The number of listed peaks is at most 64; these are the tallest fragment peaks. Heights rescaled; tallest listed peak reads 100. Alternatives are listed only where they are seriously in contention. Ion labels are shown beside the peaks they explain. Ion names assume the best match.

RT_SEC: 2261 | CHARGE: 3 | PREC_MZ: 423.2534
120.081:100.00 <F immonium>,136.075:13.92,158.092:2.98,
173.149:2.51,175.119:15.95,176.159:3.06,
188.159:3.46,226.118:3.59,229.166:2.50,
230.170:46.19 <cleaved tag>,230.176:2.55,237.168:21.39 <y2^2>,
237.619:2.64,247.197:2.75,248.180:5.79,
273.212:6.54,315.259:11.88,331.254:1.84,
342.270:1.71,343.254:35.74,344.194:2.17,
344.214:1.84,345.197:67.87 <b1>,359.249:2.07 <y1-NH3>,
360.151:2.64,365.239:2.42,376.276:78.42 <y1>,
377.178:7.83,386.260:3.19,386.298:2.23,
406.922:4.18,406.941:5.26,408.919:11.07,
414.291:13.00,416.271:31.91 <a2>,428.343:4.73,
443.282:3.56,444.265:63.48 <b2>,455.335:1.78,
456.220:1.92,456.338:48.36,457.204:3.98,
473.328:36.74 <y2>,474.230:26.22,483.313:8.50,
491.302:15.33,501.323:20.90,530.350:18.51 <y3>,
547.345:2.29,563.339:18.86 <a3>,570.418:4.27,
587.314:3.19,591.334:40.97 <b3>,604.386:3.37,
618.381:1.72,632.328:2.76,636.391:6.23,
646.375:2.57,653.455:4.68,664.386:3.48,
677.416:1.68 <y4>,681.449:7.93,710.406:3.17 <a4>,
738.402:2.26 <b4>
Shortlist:
1. [TMT6plex]-DVFFGPK[TMT6plex]: 98%
Modified residues: a TMT 6/10/11-plex tag on the N-terminus and a TMT 6/10/11-plex tag on K7
Chemical formula: C56[13C]8H96N10[15N]2O14
Intensity explained: 60%
Bond coverage: 6 of 6
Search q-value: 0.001
Species: Rattus norvegicus

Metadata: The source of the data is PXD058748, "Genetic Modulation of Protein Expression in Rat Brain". Material from Rattus norvegicus was analysed. Sample conditions: material: whole brain. The proteins underwent trypsin digestion. Run on Orbitrap Fusion, fragmented with HCD.